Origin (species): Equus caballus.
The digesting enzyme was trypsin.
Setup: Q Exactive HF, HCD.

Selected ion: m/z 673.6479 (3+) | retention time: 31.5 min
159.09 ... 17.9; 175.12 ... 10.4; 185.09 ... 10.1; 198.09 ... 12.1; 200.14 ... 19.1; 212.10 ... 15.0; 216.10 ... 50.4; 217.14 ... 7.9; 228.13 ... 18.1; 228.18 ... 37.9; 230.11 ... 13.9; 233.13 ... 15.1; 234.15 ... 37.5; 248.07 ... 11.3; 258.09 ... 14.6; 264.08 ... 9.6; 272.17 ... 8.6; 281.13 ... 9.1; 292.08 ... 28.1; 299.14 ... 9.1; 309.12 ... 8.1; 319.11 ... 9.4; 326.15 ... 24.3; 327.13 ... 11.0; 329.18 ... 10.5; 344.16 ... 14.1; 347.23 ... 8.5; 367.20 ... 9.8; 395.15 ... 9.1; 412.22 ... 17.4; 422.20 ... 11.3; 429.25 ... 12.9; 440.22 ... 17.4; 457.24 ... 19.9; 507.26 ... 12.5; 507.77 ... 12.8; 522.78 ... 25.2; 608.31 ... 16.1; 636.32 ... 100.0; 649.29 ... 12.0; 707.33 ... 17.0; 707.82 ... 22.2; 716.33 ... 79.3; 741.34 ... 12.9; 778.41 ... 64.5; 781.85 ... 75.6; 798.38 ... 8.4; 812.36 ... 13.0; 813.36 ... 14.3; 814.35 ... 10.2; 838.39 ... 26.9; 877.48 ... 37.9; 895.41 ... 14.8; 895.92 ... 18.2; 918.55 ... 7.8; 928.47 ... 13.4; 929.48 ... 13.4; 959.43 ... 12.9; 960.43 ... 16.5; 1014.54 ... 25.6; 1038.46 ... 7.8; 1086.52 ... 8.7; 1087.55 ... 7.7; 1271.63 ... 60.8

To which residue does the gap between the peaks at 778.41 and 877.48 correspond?
Peak-to-peak difference 99.07; matches valine (V), residue mass 99.07.

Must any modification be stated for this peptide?
Yes, it is modified: carbamidomethylation on C7, carbamidomethylation on C9 and carbamidomethylation on C15.

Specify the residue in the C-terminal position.
The residue is lysine (K).

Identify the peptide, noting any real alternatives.
* GATNIMC[Carbamidomethyl]PC[Carbamidomethyl]HVGLTC[Carbamidomethyl]ISK 99%

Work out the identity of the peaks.
y2: 234.15
y3: 347.23
y4: 507.26
y5: 608.31
y7: 778.41
y8: 877.48
y9: 1014.54
y9²⁺: 507.77
y11: 1271.63
y11²⁺: 636.32
y12²⁺: 716.33
y13²⁺: 781.85
y14²⁺: 838.39
y15²⁺: 895.41
b3: 230.11
b4: 344.16
b5: 457.24
y12-H2O²⁺: 707.33
y12-NH3²⁺: 707.82
b3-H2O: 212.10
b4-H2O: 326.15
b4-NH3: 327.13
b5-NH3: 440.22
a5: 429.25
int(TN-H2O): 198.09
int(NI-CO): 200.14
int(TN): 216.10
int(NI): 228.13
int(C[Carbamidomethyl]P): 258.09
int(MC[Carbamidomethyl]-CO): 264.08
int(MC[Carbamidomethyl]): 292.08
int(TNI): 329.18
int(PC[Carbamidomethyl]H): 395.15
y15²⁺ iso1: 895.92

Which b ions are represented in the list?
b3, b4 and b5.

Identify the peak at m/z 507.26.
mz=507.26; ion=y4; description=the last 4 residues (CISK), charge 1+